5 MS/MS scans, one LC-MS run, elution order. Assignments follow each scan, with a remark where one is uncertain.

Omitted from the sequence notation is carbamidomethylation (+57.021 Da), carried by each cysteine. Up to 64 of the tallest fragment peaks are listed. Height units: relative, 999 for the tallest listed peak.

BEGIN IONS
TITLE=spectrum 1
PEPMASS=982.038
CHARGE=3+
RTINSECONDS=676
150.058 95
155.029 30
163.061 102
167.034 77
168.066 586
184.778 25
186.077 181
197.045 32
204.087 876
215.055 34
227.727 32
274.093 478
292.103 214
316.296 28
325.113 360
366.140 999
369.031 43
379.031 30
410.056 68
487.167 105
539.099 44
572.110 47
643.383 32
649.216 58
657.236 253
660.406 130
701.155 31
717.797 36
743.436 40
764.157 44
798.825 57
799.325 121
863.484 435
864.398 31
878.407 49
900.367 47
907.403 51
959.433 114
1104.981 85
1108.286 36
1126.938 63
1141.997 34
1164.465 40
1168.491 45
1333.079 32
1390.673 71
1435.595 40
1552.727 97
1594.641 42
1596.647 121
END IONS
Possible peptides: no peptide assigned

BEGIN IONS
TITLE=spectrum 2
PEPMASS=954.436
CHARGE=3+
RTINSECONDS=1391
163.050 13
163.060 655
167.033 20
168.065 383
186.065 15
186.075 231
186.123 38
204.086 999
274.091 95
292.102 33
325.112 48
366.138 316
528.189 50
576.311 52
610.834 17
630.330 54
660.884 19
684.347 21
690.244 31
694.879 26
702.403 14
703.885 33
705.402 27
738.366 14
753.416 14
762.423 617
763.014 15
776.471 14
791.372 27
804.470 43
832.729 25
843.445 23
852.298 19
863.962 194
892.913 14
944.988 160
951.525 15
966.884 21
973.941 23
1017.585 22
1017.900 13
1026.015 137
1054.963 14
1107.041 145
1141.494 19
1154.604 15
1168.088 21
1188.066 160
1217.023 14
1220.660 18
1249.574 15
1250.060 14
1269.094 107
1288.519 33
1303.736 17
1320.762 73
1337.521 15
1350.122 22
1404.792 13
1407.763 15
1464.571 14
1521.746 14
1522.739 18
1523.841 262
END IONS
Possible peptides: no confident match

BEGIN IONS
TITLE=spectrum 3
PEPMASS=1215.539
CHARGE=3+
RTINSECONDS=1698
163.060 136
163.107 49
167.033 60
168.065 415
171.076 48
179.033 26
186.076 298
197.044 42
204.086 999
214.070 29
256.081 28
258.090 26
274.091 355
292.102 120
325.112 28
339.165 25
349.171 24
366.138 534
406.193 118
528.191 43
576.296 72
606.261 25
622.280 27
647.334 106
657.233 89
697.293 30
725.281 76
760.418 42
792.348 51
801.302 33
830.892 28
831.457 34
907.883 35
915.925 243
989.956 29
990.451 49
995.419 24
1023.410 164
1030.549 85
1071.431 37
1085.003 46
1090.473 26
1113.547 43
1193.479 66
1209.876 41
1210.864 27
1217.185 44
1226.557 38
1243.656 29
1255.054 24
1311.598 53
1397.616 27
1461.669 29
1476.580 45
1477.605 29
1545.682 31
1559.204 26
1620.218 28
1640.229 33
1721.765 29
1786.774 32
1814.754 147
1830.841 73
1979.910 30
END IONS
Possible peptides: unidentified

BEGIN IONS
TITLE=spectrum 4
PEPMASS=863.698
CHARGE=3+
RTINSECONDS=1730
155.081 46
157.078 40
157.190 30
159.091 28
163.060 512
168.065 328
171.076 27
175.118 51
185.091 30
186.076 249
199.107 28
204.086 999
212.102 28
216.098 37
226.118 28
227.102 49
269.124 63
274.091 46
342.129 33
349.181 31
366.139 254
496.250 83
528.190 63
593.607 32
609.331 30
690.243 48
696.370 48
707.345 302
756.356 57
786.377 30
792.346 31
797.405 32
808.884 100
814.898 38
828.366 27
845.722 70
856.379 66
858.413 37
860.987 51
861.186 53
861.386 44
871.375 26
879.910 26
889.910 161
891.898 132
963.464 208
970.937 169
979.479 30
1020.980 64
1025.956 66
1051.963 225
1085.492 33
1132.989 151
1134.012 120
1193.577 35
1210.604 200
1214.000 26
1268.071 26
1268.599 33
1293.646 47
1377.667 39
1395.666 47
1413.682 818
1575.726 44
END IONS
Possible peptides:
#1 GELNSTLFSSR plus an N-glycan near 1378 Da; its composition is open | 90%
Labelled peaks: oxonium HexNAc-2H2O at 168.065, y(1) at 175.118, oxonium HexNAc-H2O at 186.076, oxonium HexNAc at 204.086, y(3) at 349.181, oxonium HexHexNAc at 366.139, y(4) at 496.250, oxonium Hex2HexNAc at 528.190, Y3+++ at 593.607, y(5) at 609.331, Y1++ at 707.345, y(7) at 797.405, Y2++ at 808.884, Y3++ at 889.910, Y4++ at 970.937, Y5++ at 1051.963, Y0 at 1210.604, Y1 at 1413.682

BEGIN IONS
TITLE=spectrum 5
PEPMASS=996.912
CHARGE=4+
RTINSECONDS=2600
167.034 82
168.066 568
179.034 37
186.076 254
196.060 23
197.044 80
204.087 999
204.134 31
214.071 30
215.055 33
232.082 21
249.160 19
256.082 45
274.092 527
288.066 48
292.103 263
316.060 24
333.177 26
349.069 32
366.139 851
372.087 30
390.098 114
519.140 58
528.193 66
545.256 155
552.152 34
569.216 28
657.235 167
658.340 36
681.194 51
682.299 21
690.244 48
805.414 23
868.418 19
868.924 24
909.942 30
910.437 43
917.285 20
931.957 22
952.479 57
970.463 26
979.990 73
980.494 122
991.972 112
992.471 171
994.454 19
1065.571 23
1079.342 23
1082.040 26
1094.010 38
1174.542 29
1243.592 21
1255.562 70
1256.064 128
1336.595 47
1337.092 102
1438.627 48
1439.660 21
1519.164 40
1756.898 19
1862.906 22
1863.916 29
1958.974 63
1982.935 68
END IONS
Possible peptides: unidentified

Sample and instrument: Digestion of the proteins employed trypsin. For these spectra the fragmentation method was HCD.